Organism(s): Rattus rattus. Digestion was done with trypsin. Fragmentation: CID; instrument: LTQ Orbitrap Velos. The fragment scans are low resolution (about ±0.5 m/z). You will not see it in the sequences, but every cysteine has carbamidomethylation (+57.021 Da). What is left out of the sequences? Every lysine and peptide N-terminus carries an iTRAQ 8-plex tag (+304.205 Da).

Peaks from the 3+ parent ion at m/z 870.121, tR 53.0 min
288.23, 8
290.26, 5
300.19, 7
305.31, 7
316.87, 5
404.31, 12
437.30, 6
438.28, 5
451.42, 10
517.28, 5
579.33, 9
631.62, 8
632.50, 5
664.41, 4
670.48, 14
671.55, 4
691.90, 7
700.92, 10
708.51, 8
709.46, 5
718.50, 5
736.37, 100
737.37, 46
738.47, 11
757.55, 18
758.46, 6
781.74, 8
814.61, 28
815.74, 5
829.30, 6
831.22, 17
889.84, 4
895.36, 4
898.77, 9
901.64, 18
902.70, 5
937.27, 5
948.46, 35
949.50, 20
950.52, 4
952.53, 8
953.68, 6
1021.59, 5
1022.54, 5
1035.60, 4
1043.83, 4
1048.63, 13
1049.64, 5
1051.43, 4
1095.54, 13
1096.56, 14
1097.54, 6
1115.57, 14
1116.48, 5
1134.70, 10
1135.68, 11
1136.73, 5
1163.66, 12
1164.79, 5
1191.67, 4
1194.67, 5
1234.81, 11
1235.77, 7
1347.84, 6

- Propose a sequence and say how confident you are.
  KDGLSYQIFPDPSDFDR
Certainty: 99%

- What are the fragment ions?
  290.26 (y2+), 437.30 (y3+), 736.37 (y6+), 948.46 (y8+), 1095.54 (y9+), 1022.54 (b4+), 700.92 (b7++), 757.55 (b8++), 831.22 (b9++), 937.27 (b11++), 737.37 (y6+ isotope), 949.50 (y8+ isotope)

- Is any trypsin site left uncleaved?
  1, after K1.

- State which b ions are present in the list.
  b4, b7, b8, b9 and b11.

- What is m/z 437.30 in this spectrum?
  That's y3+ at m/z 437.30, in other words the last 3 residues (FDR), charge 1+.